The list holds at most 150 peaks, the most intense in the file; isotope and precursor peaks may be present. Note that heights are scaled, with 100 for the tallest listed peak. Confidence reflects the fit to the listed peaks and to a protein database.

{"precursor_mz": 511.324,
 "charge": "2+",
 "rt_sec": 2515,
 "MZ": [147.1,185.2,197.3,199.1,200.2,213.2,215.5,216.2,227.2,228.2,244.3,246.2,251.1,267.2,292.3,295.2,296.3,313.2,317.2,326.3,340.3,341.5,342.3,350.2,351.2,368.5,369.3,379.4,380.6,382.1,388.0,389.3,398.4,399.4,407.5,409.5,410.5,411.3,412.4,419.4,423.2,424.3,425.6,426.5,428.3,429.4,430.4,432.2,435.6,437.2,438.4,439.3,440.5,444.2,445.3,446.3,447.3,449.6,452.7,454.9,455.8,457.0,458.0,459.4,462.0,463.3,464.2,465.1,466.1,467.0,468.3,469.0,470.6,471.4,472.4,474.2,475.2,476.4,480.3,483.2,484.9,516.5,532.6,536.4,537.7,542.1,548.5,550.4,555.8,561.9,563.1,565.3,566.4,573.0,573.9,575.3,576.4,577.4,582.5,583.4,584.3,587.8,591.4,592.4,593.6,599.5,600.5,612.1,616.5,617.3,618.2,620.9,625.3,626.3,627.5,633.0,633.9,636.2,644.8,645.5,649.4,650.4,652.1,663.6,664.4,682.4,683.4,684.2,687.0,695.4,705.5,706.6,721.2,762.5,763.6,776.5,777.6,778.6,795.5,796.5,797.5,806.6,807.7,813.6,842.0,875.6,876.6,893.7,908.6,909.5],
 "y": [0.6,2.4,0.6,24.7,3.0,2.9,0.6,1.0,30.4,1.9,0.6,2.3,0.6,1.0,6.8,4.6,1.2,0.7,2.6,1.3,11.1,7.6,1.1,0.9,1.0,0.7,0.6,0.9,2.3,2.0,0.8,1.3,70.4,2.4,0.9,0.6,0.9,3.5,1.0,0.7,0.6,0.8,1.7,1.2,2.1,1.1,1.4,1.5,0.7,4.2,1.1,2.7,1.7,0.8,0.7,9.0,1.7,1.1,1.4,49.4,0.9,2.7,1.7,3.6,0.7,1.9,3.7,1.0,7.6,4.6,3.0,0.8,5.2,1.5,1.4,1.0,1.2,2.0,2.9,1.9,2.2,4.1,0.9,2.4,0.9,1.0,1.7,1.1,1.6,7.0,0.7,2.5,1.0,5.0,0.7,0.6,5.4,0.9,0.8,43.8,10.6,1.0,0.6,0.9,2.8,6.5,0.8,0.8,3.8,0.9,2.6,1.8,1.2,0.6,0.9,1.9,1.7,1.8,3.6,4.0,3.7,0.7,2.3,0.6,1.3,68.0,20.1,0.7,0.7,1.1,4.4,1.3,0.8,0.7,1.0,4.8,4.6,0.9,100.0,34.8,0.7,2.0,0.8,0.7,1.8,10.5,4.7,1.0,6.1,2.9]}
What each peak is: 795.5 [y7], 398.4 [y7(2+)], 682.4 [y6], 454.9 [y8(2+)], 583.4 [y5], 796.5 [y7 M+1], 227.2 [b2], 199.1 [a2], 683.4 [y6 M+1], 340.3 [b3], 584.3 [y5 M+1], 875.6 [b8], 446.3 [y4], 908.6 [y8], 576.4 [b5], 776.5 [b7], 876.6 [b8 M+1], 705.5 [b6], 411.3 [a4], 909.5 [y8 M+1], 439.3 [b4], 317.2 [y3], 565.3 [y5-18], 246.2 [y2], 428.3 [y4-18], 447.3 [y4 M+1], 706.6 [b6 M+1], 566.4 [y5-18 M+1], 577.4 [b5 M+1]
Top candidate: ILIVHEAVK
Estimated confidence: 99%
Not ruled out: n/a
Monoisotopic mass: 1020.6332 Da; Cleavages seen: 8 of 8; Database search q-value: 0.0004; Taxon: Mesomycoplasma hyopneumoniae; Stretches of unproven order: none

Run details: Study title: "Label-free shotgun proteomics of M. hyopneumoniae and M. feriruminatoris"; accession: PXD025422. Species in the dataset: Mesomycoplasma hyopneumoniae 232 and Mycoplasma feriruminatoris. The digesting enzyme was trypsin. Fragmentation was carried out by CID, with LTQ Orbitrap Velos as the instrument. Fragment masses are of low resolution, good to about 0.5 m/z.